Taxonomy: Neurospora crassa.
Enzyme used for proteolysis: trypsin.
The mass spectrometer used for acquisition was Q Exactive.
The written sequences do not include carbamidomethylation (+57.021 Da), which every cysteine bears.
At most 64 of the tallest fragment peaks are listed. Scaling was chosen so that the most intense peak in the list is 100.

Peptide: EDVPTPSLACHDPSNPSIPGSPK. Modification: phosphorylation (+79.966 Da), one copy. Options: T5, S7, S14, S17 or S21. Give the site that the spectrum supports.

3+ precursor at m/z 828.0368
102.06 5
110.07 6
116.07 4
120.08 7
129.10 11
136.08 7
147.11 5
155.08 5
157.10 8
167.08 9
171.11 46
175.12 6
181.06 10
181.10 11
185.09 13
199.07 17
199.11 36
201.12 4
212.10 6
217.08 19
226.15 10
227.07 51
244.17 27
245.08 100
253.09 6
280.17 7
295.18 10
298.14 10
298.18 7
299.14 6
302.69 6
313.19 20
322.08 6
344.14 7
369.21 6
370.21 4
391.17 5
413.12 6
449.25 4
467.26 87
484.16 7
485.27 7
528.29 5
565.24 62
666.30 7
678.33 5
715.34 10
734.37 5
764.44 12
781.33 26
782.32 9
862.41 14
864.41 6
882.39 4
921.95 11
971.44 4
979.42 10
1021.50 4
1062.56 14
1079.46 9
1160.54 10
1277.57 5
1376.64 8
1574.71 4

The modification must be on S21, not on S17, to fit y5 at 565.24 and y6 at 678.33. Placement on S21 fits y5 at 565.24, y6 at 678.33 and y8 at 862.41; placement on S14 does not. Fits S21, not S7: y5 at 565.24, y8 at 862.41 and y11 at 1160.54. EDVPTPSLACHDPSNPSIPGS[Phospho]PK, modified at S21.

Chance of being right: 0.99
Peak assignments:
- 102.06: a1
- 110.07: H immonium
- 129.10: y1-H2O
- 147.11: y1
- 155.08: internal-PG
- 157.10: y3-H3PO4++
- 167.08: internal-PS-H2O
- 171.11: internal-PT-CO
- 181.10: internal-PT-H2O
- 185.09: internal-PS
- 199.11: internal-PT
- 201.12: internal-SL
- 212.10: internal-NP
- 217.08: a2
- 226.15: y2-H2O
- 227.07: b2-H2O
- 244.17: y2
- 245.08: b2
- 253.09: internal-HD
- 280.17: internal-VPT-H2O
- 298.18: internal-VPT
- 299.14: internal-PSN
- 313.19: y3-H3PO4
- 322.08: internal-PGS[Phospho]
- 344.14: b3
- 369.21: internal-PSLA
- 370.21: y4-H3PO4
- 413.12: internal-CHD
- 467.26: y5-H3PO4
- 484.16: internal-ACHD
- 565.24: y5
- 666.30: internal-PSLACH
- 678.33: y6
- 764.44: y8-H3PO4
- 862.41: y8
- 921.95: y18-H3PO4++
- 1062.56: y11-H3PO4
- 1160.54: y11